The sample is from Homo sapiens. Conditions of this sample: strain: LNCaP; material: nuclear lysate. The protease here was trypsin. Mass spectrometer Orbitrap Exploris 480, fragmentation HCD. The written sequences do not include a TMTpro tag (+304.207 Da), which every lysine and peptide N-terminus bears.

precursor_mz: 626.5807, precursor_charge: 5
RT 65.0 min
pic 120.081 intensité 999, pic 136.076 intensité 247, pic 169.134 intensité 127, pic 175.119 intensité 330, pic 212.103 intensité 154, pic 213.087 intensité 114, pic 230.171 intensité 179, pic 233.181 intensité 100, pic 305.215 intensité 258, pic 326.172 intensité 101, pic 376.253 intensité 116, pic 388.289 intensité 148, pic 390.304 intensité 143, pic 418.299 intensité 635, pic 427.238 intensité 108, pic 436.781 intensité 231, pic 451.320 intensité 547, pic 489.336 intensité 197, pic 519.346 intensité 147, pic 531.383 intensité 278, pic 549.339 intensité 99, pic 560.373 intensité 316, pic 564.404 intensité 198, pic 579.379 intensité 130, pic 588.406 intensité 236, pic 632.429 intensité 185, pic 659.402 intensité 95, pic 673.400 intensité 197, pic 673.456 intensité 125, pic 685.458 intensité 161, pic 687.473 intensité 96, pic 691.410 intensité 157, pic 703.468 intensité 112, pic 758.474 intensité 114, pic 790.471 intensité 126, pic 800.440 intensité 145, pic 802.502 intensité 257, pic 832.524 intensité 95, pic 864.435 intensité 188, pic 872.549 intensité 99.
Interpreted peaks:
mz,ion
451.32,y1
560.37,b3
305.22,tag ion
802.50,b5
436.78,y6²⁺
579.38,y3
673.46,b4
376.25,b1
758.47,y5-NH3
427.24,internal-VPMV
326.17,internal-EVP
872.55,y6
659.40,internal-PKE
Assignment: AAILETAPKEVPMVVVPPVGAK (very likely)
Theoretical neutral mass: 3127.8865 Da
Mass error: -6.2 ppm
Intensity explained: 30%
Bonds covered: 7 of 21
Protein match: Ribosome-binding protein 1 (RRBP1, Q9P2E9)
Position in protein: 167-188
Organism: Homo sapiens
Neutral mass: 3127.867 Da